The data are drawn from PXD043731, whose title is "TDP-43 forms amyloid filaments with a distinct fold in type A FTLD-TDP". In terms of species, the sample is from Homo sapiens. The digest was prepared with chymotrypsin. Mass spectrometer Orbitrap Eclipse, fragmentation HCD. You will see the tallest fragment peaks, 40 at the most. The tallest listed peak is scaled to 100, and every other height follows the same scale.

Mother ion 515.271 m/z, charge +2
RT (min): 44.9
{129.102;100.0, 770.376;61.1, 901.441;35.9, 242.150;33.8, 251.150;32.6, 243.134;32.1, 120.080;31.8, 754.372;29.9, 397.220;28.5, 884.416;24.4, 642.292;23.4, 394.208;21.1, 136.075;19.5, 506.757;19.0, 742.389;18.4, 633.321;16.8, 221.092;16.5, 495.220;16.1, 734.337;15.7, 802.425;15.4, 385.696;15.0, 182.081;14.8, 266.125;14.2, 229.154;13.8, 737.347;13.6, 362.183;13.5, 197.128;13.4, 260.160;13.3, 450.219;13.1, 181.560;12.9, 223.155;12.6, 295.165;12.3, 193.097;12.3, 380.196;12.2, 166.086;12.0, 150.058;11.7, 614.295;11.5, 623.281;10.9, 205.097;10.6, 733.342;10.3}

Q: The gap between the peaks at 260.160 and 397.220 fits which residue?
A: The observed gap, 137.060, agrees with the residue mass of histidine (H), 137.059.

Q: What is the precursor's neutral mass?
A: (m/z − 1.00728) × 2 = 1028.527 Da.

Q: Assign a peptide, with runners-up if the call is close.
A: KFDELHQL, probability 0.99

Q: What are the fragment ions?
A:
* 120.08 = immonium F
* 242.15 = y2-H2O
* 243.13 = y2-NH3
* 260.16 = y2
* 380.20 = y3-NH3
* 385.70 = b6++
* 397.22 = y3
* 495.22 = internal DELH
* 506.76 = precursor-NH3++
* 633.32 = b5
* 737.35 = y6-NH3
* 742.39 = a6
* 754.37 = y6
* 770.38 = b6
* 884.42 = y7-NH3
* 901.44 = y7

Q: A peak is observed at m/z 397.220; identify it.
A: mz=397.220; ion=y3; description=the last 3 residues (HQL), charge 1+

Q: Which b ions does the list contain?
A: b5 and b6.

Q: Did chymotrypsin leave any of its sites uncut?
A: Yes: after F2 and L5 (2 in all).

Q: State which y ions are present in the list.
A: y2, y3, y6 and y7.